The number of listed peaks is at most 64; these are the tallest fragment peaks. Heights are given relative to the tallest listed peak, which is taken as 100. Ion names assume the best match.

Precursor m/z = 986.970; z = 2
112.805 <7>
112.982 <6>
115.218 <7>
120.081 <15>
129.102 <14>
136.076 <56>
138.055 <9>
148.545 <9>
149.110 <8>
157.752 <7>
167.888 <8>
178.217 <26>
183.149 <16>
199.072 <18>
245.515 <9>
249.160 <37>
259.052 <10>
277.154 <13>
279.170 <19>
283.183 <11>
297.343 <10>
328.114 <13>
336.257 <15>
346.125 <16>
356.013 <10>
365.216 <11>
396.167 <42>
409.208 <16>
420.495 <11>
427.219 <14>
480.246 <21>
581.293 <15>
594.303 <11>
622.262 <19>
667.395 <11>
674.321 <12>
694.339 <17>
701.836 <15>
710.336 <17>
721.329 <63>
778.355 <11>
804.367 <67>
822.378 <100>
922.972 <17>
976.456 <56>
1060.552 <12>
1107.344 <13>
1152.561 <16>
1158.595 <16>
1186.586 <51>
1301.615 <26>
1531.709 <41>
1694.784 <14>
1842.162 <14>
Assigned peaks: 120.08: Imm-F; 136.08: Imm-Y; 249.16: internal YL-28; 277.15: internal YL; 279.17: y2; 328.11: internal DTE-18; 346.13: internal DTE; 365.22: internal PGPI; 396.17: b3; 427.22: internal PEVT; 480.25: internal PGPID; 581.29: internal PEVTPG; 622.26: b5; 701.84: b13^2; 721.33: b6; 804.37: b7-18; 822.38: b7; 976.46: b9; 1158.60: a11; 1186.59: b11; 1301.62: b12; 1531.71: b14; 1694.78: b15
Peptide: (-17.03)-QFHPEVTPGPIDTEYLF [very high]
PTMs: cyclisation to pyroglutamate on the N-terminus
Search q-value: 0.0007
Source protein: Carbamoyl-phosphate synthase [ammonia], mitochondrial (CPS1, P31327)
Location: 375-391
Protein's organism: Homo sapiens
Order not shown by the fragments: Q1-H3, P4-E5, P8-G9, P10-I11, L16-F17

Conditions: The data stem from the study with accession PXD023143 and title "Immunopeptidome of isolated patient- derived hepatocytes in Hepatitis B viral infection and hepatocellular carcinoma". The sample originates from Homo sapiens. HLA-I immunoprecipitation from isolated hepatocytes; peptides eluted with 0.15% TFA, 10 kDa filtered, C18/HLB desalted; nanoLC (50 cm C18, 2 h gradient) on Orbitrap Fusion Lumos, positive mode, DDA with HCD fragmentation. Recorded for this sample: extract: HLA-I bound peptides (immunoprecipitation). The peptides went into the measurement without being digested by a protease. Recorded with HCD fragmentation (instrument: Orbitrap Fusion Lumos).